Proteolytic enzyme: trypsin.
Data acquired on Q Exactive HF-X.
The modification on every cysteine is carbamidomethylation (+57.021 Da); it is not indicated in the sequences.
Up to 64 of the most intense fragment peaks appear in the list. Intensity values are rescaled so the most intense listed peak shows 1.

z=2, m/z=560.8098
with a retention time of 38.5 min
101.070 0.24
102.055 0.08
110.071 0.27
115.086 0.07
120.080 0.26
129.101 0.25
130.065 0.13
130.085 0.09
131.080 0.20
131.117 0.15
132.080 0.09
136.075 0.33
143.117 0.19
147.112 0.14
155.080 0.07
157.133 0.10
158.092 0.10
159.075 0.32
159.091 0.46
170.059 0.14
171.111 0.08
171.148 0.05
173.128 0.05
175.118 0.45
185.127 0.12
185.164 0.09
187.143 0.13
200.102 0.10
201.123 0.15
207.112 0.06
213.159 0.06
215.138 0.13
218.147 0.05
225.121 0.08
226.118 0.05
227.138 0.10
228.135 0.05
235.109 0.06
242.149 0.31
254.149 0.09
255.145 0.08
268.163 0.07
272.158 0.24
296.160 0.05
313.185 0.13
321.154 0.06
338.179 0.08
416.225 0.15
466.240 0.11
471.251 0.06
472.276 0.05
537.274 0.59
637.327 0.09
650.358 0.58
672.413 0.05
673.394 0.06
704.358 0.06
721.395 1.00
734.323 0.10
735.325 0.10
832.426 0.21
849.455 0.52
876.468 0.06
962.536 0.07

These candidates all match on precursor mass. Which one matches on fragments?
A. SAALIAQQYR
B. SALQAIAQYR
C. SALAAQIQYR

B, namely SALQAIAQYR. How many b and y ions does each candidate match? 5 for A, 11 for B and 7 for C.

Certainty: 99%
Ions assigned: 101.07 -> Imm-Q; 131.08 -> a2; 136.08 -> Imm-Y; 157.13 -> int(AL-28); 158.09 -> y1-17; 159.08 -> b2; 175.12 -> y1; 185.13 -> int(AL); 200.10 -> int(QA); 242.15 -> int(LQ); 254.15 -> b3-18; 272.16 -> b3; 313.19 -> int(ALQ); 321.15 -> y2-17; 338.18 -> y2; 466.24 -> y3; 471.25 -> b5; 537.27 -> y4; 650.36 -> y5; 721.40 -> y6; 832.43 -> y7-17; 849.46 -> y7; 962.54 -> y8